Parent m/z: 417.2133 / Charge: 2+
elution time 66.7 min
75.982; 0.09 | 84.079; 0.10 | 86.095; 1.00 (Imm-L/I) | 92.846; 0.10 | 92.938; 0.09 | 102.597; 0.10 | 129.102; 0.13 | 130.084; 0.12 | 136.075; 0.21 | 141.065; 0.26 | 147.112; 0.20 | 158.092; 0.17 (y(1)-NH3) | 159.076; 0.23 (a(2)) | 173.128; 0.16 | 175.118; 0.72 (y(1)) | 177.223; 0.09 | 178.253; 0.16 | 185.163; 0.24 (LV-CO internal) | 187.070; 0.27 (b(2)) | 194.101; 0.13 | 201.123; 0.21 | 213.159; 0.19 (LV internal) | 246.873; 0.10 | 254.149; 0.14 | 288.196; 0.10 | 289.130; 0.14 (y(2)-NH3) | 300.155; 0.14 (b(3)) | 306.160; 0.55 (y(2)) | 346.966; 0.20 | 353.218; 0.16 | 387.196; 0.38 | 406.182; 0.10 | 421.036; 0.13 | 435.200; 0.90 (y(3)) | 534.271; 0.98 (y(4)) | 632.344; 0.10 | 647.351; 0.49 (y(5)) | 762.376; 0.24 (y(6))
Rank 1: ADLVEMR
Est. probability: 0.99
PTMs: none | Theoretical neutral mass: 832.4113 Da | Intensity explained: 64% | Cleavages seen: 6 of 6 | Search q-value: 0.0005 | Precursor neutral mass: 832.412 Da | Stretches of unproven order: none

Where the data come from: The sample: organism: Saccharomyces cerevisiae. Proteins were cut into peptides with trypsin. Ion dissociation was performed by HCD.